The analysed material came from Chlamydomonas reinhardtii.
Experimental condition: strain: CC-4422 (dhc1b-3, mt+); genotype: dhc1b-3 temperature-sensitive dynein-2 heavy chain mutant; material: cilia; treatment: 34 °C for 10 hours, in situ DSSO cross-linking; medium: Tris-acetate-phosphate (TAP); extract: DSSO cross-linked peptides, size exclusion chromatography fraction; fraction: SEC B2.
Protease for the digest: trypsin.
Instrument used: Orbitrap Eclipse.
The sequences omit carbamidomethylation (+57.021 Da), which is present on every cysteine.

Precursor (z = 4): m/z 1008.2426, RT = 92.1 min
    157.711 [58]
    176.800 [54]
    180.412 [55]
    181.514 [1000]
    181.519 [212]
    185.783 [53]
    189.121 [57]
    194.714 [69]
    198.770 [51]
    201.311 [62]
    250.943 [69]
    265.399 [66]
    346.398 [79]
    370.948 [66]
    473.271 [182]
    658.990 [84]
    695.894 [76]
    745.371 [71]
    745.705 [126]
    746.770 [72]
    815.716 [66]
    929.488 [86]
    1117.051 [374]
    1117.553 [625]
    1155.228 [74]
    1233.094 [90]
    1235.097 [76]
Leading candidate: ASVGAGFLFPLVGSMMTMPGLPTRPCFYDIDIDPATGK, probability 60%; else anything else, probability 40%
Labelled peaks: 473.271: y5, 929.488: y9, 1117.051: y20++, 1117.553: y20++ isotope, 1233.094: y22++